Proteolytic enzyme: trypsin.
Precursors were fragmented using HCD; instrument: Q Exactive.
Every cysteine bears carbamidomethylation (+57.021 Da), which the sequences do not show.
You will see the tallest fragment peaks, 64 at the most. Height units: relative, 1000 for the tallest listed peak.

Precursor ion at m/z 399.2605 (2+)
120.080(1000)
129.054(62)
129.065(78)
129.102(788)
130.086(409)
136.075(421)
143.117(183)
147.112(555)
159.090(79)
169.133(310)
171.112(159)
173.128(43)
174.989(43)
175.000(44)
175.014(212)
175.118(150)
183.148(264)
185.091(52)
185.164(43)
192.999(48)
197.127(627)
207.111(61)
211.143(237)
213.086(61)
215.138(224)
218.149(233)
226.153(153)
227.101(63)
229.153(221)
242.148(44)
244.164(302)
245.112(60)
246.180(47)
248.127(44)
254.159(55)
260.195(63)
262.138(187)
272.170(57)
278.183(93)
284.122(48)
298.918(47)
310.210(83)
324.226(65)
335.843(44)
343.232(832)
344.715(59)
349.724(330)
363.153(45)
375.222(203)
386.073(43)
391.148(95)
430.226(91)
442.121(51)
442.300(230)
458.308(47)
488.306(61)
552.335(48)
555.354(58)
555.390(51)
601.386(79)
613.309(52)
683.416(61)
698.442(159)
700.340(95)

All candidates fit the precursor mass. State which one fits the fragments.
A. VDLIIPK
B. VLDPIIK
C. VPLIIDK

C fits best. Series b and y, matched ions: 4 for A, 4 for B and 9 for C.

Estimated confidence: 0.99
Marked peaks:
y_1-18	129.102
y_1-17	130.086
y_1	147.112
a_2	169.133
b_2	197.127
y_2-17	245.112
y_2	262.138
b_3	310.210
internal PLI	324.226
y_6^2	349.724
y_3	375.222
y_4	488.306
internal PLIID	552.335
y_5	601.386
y_6	698.442